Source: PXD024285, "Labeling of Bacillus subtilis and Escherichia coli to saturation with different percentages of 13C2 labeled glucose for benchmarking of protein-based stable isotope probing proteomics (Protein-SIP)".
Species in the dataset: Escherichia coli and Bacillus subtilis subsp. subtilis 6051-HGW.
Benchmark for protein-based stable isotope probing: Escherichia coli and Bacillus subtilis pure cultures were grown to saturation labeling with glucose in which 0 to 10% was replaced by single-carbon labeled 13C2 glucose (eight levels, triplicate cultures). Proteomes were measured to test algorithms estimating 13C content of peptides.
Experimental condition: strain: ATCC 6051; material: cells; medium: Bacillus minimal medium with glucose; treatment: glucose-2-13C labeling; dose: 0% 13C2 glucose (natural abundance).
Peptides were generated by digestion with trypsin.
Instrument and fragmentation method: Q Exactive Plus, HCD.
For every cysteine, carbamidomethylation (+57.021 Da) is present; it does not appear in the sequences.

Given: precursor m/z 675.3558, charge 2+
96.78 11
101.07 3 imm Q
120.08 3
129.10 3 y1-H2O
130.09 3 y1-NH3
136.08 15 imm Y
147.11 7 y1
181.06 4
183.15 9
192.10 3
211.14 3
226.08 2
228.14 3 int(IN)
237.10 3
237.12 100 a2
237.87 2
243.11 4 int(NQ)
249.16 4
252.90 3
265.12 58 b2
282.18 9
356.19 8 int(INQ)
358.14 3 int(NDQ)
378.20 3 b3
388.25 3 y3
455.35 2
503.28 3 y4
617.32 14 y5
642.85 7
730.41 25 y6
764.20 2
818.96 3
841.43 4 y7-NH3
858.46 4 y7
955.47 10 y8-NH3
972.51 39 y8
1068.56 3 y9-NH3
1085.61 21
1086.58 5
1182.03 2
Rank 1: TYINQLNDQIK
How sure: 99%
Modified residues: none
Molecular formula: C59H96N16O20
Calculated mass: 1348.6987 Da
Error: -1.2 ppm
Share of listed intensity explained: 76%
Backbone bonds with an ion: 8 of 10
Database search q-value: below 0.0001
Taxon: Bacillus subtilis